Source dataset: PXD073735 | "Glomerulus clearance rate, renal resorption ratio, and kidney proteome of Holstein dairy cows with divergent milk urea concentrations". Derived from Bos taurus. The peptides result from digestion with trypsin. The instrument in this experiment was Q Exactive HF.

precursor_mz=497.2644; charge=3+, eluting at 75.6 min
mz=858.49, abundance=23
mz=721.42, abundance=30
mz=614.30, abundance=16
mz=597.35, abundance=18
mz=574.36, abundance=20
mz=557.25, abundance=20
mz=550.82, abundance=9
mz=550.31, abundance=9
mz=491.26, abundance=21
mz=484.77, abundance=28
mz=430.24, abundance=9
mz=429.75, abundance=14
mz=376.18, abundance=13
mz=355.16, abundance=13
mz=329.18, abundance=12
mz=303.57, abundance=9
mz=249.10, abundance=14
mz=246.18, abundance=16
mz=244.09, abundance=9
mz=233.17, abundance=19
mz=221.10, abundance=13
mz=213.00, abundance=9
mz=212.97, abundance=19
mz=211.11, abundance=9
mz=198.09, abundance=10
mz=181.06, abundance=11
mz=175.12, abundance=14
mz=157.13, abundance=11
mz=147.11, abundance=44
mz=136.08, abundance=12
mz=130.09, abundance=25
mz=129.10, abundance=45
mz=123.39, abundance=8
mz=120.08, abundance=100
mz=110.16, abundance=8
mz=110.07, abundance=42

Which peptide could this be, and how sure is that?
  QDFIQHFSQIVK, probability 0.99

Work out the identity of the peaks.
imm. H = 110.07, imm. F = 120.08, y1-H2O = 129.10, y1-NH3 = 130.09, y1 = 147.11, b2 = 244.09, y2 = 246.18, internal SQI = 329.18, b6-H2O++ = 376.18, y7++ = 429.75, y8-H2O++ = 484.77, precursor-H2O+++ = 491.26, b9-H2O++ = 557.25, y5 = 574.36, b5-H2O = 614.30, y6 = 721.42, y7 = 858.49